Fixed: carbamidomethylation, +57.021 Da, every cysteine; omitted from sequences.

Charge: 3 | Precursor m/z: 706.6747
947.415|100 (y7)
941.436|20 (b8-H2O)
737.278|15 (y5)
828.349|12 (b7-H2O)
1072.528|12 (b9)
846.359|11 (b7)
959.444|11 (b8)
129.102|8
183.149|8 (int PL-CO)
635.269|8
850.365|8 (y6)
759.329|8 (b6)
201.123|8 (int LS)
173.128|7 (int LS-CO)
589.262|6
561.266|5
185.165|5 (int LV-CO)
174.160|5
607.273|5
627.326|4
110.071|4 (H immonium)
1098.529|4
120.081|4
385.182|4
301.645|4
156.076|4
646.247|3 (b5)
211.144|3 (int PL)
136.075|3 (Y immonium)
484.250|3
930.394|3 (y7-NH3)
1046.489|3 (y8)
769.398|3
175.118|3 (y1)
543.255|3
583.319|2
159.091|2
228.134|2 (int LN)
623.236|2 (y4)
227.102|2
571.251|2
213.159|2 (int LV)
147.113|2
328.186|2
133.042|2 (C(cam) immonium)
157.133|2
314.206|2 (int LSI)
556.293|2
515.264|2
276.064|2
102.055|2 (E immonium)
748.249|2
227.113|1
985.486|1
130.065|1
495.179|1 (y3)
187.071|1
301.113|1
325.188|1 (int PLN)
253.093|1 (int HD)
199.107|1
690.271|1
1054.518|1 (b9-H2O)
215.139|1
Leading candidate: YTHDELSILVPLNQCCR [secure]
Mass error: -0.5 ppm; Intensity explained: 72%; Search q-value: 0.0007; Measured neutral mass: 2117.002 Da; Order taken from the database: Y1-E5

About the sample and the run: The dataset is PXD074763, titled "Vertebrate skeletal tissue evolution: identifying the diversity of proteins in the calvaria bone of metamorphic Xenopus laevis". Sample: Xenopus laevis. The digest was prepared with trypsin. Instrument = Q Exactive HF-X. Multiply charged fragments may be listed at their singly charged m/z, since the data were charge-deconvoluted.